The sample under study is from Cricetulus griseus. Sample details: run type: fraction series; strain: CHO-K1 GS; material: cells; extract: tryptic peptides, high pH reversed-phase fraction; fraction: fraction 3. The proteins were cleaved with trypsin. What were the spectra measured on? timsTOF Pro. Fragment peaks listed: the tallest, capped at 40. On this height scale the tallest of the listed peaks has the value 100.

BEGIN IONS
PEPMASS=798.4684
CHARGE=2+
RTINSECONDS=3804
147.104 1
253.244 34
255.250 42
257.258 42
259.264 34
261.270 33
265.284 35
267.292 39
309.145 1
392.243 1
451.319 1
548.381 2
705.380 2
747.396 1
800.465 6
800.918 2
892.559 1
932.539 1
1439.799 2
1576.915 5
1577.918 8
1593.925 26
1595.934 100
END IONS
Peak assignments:
  451.319 y1
  392.243 b1
  705.380 b4
  1595.934 parent
Suggested sequence: (+304.21)-SQANGAGALAK(+304.21) (good)
Monoisotopic mass: 1594.9288 Da
Explained intensity: 25%
Backbone bonds with an ion: 3 of 10
Measured neutral mass: 1594.922 Da
Order taken from the database: Q2-N4, G5-A10